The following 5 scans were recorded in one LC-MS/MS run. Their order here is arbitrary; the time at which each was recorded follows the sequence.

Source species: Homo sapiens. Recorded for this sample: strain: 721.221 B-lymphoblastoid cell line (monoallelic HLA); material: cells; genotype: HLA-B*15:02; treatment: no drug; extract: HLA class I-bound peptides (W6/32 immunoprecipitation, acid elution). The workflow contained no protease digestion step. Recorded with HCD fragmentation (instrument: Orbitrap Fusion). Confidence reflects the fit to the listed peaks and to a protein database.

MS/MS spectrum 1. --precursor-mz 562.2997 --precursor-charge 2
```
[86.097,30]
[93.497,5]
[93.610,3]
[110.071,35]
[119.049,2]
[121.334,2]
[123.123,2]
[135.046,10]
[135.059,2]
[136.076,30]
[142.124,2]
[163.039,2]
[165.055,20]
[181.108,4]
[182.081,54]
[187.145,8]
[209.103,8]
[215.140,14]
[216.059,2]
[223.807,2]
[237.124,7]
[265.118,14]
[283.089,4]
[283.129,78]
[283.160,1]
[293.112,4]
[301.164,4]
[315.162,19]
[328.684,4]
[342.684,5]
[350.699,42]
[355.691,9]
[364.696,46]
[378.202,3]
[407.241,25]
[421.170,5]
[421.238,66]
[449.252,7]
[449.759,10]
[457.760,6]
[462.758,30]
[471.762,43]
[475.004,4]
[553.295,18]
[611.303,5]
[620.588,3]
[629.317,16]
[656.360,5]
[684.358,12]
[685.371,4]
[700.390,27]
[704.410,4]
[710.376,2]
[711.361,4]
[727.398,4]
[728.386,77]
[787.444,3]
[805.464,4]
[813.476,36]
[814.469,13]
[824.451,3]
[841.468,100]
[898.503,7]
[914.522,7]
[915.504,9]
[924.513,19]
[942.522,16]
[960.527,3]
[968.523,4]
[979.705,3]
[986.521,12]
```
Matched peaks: 182.081 is y1; 283.129 is y2; 915.504 is y7; 209.103 is b2; 629.317 is b5; 315.162 is b5²⁺; 728.386 is b6; 364.696 is b6²⁺; 841.468 is b7; 421.238 is b7²⁺; 942.522 is b8; 471.762 is b8²⁺; 265.118 is y2-H2O; 378.202 is y3-H2O; 968.523 is y8-H2O; 611.303 is b5-H2O; 710.376 is b6-H2O; 711.361 is b6-NH3; 355.691 is b6-H2O²⁺; 824.451 is b7-NH3; 924.513 is b8-H2O; 462.758 is b8-H2O²⁺; 181.108 is a2; 700.390 is a6; 813.476 is a7; 914.522 is a8; 553.295 is precursor-H2O²⁺; 187.145 is internal LT-CO; 215.140 is internal LT; 86.097 is imm. L/I; 110.071 is imm. H; 136.076 is imm. Y
Putative peptide: HARYTVLTY
Confidence in the match: 99%
Competing matches: none in contention
Eluted at 34.9 min

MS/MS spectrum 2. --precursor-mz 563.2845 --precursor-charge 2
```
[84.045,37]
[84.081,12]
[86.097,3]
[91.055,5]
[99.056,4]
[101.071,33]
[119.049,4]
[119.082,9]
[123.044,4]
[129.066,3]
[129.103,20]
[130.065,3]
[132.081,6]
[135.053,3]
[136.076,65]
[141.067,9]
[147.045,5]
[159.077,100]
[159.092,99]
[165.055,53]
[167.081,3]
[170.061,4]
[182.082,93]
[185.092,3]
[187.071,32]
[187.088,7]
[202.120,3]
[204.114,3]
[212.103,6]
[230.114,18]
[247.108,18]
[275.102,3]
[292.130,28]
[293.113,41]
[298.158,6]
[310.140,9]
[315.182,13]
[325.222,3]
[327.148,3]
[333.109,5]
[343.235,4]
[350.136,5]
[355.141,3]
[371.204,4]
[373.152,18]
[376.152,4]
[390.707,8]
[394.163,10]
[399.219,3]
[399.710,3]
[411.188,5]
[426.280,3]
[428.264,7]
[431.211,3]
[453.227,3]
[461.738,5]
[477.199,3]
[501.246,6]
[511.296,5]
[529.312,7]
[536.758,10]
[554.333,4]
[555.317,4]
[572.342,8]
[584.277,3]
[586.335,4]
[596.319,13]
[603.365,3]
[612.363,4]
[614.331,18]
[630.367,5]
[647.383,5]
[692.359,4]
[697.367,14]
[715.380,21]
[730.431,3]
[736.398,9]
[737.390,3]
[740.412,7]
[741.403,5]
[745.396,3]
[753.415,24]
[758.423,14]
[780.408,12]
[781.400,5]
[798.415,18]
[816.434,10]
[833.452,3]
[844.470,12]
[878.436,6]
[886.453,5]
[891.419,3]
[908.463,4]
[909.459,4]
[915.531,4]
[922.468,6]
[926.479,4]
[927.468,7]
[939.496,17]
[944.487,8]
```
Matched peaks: 182.082 is y1; 310.140 is y2; 411.188 is y3; 753.415 is y6; 939.496 is y7; 187.071 is b2; 373.152 is b3; 501.246 is b4; 614.331 is b5; 715.380 is b6; 816.434 is b7; 944.487 is b8; 292.130 is y2-H2O; 293.113 is y2-NH3; 394.163 is y3-NH3; 922.468 is y7-NH3; 461.738 is y7-NH3²⁺; 355.141 is b3-H2O; 596.319 is b5-H2O; 697.367 is b6-H2O; 798.415 is b7-H2O; 399.710 is b7-H2O²⁺; 926.479 is b8-H2O; 927.468 is b8-NH3; 159.077 is a2; 586.335 is a5; 202.120 is internal TQ-CO; 212.103 is internal TQ-H2O; 230.114 is internal TQ; 315.182 is internal WK; 325.222 is internal KLT-H2O; 343.235 is internal KLT; 428.264 is internal WKL; 529.312 is internal WKLT; 84.045 is imm. Q-NH3; 84.081 is imm. K-NH3; 86.097 is imm. L/I; 101.071 is imm. Q; 136.076 is imm. Y; 159.092 is imm. W
Putative peptide: DAWKLTTQY
Confidence in the match: 99%
Competing matches: none in contention
Eluted at 56.1 min

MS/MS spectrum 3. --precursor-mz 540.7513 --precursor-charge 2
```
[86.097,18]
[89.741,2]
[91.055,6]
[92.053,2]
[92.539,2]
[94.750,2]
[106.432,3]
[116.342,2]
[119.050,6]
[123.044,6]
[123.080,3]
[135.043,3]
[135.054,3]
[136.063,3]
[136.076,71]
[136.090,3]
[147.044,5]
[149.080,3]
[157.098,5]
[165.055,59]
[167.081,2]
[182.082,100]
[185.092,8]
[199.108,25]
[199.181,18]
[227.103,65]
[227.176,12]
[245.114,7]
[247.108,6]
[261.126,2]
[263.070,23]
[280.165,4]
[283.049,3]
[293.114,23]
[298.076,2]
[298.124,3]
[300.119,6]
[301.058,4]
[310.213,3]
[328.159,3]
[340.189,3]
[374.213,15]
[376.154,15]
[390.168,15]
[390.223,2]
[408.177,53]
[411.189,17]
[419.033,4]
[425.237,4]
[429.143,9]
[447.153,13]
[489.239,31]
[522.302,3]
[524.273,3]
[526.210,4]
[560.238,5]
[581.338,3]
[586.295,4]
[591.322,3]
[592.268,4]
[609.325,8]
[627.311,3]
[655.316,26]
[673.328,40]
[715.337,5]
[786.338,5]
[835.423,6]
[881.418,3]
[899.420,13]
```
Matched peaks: 182.082 is y1; 408.177 is y3; 592.268 is y5; 227.176 is b2; 374.213 is b3; 489.239 is b4; 586.295 is b5; 673.328 is b6; 899.420 is b8; 293.114 is y2-H2O; 390.168 is y3-H2O; 310.213 is b3-CH4SO; 609.325 is b6-CH4SO; 655.316 is b6-H2O; 835.423 is b8-CH4SO; 881.418 is b8-H2O; 199.181 is a2; 157.098 is internal PS-CO; 167.081 is internal PS-H2O; 185.092 is internal PS; 199.108 is internal PE-CO; 227.103 is internal PE; 261.126 is internal LM[+15.9949]; 263.070 is internal M[+15.9949]D; 300.119 is internal DPS; 376.154 is internal LM[+15.9949]D; 411.189 is internal PSPE; 447.153 is internal M[+15.9949]DPS; 86.097 is imm. L/I; 136.076 is imm. Y
Putative peptide: ILM[+15.9949]DPSPEY
Confidence in the match: 99%
Competing matches: none in contention
Eluted at 48.9 min

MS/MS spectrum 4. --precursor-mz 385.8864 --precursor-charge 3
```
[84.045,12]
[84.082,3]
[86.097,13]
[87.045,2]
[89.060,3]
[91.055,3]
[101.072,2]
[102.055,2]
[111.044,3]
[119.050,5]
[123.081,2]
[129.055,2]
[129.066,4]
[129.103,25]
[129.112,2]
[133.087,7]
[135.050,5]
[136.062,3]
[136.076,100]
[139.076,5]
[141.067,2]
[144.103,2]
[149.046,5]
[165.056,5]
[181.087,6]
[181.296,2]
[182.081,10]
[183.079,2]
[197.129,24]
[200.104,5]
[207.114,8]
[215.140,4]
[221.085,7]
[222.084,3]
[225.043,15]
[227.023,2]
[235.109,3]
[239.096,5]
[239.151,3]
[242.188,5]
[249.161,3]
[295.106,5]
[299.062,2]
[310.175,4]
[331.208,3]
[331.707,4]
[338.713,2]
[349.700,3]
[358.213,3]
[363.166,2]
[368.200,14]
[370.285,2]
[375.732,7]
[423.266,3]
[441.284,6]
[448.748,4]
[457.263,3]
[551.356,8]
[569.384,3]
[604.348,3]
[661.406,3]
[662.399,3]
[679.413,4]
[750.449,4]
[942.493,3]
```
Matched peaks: 182.081 is y1; 310.175 is y2; 423.266 is y3; 551.356 is y4; 679.413 is y5; 750.449 is y6; 375.732 is y6²⁺; 457.263 is y7²⁺; 662.399 is y5-NH3; 448.748 is y7-NH3²⁺; 102.055 is a1; 215.140 is a2; 200.104 is internal AQ; 207.114 is internal YA-CO; 235.109 is internal YA; 242.188 is internal KL; 363.166 is internal YAQ; 370.285 is internal KLK; 441.284 is internal AQKL; 84.045 is imm. E-H2O; 84.082 is imm. K-NH3; 86.097 is imm. L/I; 101.072 is imm. Q; 136.076 is imm. Y
Putative peptide: ELYAQKLKY
Confidence in the match: 99%
Competing matches: none in contention
Eluted at 35.8 min

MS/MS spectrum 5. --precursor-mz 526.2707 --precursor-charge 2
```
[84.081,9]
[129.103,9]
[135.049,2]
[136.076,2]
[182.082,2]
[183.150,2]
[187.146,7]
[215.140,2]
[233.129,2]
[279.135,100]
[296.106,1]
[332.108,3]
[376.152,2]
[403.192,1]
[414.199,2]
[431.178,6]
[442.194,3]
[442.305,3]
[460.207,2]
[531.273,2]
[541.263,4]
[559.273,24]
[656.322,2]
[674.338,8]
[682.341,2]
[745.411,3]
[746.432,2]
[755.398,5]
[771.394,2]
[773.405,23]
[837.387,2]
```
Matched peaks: 182.082 is y1; 279.135 is y2; 215.140 is b2; 674.338 is b6; 773.405 is b7; 656.322 is b6-H2O; 755.398 is b7-H2O; 187.146 is a2; 745.411 is a7; 332.108 is internal SED; 431.178 is internal SEDV; 460.207 is internal KSED; 84.081 is imm. K-NH3; 136.076 is imm. Y
Putative peptide: TLKSEDVPY
Confidence in the match: 98%
Competing matches: none in contention
Eluted at 34.7 min